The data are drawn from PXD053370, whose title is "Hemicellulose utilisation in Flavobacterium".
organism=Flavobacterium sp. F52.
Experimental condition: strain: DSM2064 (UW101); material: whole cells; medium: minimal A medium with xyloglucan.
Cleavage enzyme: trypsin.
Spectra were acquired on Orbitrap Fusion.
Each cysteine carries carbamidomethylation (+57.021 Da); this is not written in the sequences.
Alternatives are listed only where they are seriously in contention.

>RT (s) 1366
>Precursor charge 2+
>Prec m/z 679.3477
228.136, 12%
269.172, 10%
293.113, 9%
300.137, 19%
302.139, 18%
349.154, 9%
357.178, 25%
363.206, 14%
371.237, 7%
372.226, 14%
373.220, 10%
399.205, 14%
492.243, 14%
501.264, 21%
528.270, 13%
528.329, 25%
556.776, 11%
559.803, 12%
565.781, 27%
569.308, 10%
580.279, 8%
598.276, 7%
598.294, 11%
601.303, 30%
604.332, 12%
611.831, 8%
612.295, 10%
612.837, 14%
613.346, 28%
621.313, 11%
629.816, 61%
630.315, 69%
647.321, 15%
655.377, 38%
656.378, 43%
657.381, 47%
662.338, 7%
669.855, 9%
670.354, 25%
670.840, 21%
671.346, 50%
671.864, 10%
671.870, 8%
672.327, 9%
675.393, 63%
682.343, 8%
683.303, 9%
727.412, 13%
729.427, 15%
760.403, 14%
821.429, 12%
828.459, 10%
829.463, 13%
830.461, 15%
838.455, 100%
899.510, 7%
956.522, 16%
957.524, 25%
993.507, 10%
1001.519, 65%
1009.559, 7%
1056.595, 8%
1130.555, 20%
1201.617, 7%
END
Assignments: 372.226 is y3; 528.329 is y4; 675.393 is y5; 838.455 is y6; 1001.519 is y7; 501.264 is y7++; 1130.555 is y8; 565.781 is y8++; 1201.617 is y9; 601.303 is y9++; 629.816 is y10++; 228.136 is b3; 357.178 is b4; 683.303 is b6; 821.429 is y6-NH3; 556.776 is y8-H2O++; 621.313 is y10-NH3++; 670.354 is parent-H2O++; 670.840 is parent-NH3++; 293.113 is int EY; 630.315 is y10++ 13C
Top hit: VGAEYYFRPQK (firm)
PTMs: none
Precursor mass error: -1.3 ppm
Bonds covered: 8 of 10
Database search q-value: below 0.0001
Neutral mass: 1356.681 Da
Residues the ladder does not order: P9-K11